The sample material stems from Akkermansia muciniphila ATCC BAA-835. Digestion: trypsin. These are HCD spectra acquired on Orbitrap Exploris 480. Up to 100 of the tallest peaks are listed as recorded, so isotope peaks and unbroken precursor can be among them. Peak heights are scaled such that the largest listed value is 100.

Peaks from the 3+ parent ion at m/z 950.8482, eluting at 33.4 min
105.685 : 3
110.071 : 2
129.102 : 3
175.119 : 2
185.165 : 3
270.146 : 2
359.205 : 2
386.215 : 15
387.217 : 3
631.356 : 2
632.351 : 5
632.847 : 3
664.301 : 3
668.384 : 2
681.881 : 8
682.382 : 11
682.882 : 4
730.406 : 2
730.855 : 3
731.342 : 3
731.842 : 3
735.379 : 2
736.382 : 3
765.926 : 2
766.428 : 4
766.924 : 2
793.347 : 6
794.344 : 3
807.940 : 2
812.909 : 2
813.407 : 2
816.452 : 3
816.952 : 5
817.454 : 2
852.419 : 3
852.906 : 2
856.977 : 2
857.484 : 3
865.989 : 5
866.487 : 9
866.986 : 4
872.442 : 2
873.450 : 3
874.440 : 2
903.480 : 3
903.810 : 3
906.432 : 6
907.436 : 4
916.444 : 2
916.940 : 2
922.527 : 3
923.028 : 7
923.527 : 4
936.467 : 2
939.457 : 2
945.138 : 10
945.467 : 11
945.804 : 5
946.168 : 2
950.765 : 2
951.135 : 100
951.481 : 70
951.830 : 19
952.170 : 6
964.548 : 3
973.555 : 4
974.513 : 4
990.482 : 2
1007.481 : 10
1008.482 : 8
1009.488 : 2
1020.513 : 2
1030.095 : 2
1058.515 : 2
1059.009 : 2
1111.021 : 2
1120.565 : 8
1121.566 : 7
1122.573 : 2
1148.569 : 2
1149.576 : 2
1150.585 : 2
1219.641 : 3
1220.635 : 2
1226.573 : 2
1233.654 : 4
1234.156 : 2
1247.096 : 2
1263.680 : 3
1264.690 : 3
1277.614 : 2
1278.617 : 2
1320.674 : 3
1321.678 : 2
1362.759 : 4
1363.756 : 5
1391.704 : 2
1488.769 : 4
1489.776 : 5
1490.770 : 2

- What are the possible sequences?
  LVDFKRNKFDVPATVLTIEYDPNR
Estimated probability: 99%

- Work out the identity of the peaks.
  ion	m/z
y3	386.215
b11 2+ M+1	682.382
y8	1007.481
b15 2+ M+1	866.487
b11 2+	681.881
y9	1120.565
y8 M+1	1008.482
b16 2+ M+1	923.028
y9 M+1	1121.566
y6	793.347
y7	906.432
b14 2+ M+1	816.952
b15 2+	865.989
y13 M+1	1489.776
b11 M+1	1363.756
b10 2+	632.351
b16 2+ M+2	923.527
b11	1362.759
b15 2+ M+2	866.986
y7 M+1	907.436
y13	1488.769
b11 2+ M+2	682.882
b13 2+ M+1	766.428
b10 2+ M+1	632.847
b16 2+	922.527
b14 2+	816.452
y6 M+1	794.344
y3 M+1	387.217
y5	664.301
y11	1320.674
a2	185.165
b15-H2O 2+ M+1	857.484
y13-NH3 2+	736.382
y10	1219.641
b17-NH3 2+	964.548
b10 M+1	1264.690
b10	1263.680
y10 M+1	1220.635
b14 2+ M+2	817.454
y11 M+1	1321.678
y12	1391.704
y9 M+2	1122.573
b13 2+	765.926
y1	175.119
y8 M+2	1009.488
internal PAT	270.146
b14-NH3 2+	807.940
b13 2+ M+2	766.924
y13 M+2	1490.770
b15-H2O 2+	856.977
b12 2+	730.406
Likely interfering peptide: RVLFDMTGMSSPHLEQFHTFGAPSR, charge 3, m/z 950.13; its peaks: y3 359.205, b5 631.356, y7 735.379, y8 872.442